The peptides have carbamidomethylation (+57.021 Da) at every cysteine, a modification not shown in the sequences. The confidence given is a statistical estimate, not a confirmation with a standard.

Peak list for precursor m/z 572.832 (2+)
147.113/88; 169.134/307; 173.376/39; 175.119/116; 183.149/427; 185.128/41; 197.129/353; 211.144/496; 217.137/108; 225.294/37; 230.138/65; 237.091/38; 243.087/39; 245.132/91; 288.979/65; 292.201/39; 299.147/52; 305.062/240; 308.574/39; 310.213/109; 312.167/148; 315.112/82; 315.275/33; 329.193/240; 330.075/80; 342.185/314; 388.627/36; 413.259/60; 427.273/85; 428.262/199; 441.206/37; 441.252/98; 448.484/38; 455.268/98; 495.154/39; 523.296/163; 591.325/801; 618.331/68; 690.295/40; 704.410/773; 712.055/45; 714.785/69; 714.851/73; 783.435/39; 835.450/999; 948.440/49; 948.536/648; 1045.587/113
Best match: VPLMLYVPGR
Chance of being right: 0.99
Mods: none
Elemental formula: C54H89N13O12S
Monoisotopic mass: 1143.6474 Da
Matched intensity: 82%
Backbone bonds with an ion: 8 of 9
Protein: Iduronate 2-sulfatase (Ids, Q08890)
Stretches of unproven order: P8-G9
Annotated peaks: {"169.13": "a2", "175.12": "y1", "183.15": "int PL-CO", "197.13": "b2", "211.14": "int PL", "217.14": "int LM-CO", "245.13": "int LM", "292.20": "b3-H2O", "310.21": "b3", "312.17": "y3-NH3", "329.19": "y3", "342.19": "int PLM", "413.26": "a4", "428.26": "y4", "441.25": "b4", "455.27": "int PLML", "523.30": "y9²⁺", "591.33": "y5", "618.33": "int PLMLY", "704.41": "y6", "835.45": "y7", "948.54": "y8", "1045.59": "y9"}

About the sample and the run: The sample was prepared from Mus musculus. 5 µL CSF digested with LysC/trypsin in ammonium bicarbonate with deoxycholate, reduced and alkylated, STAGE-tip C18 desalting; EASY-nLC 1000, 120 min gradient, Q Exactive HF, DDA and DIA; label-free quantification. Sample details: material: cerebrospinal fluid. The protease here was trypsin. Instrument: Q Exactive HF; fragmentation: HCD.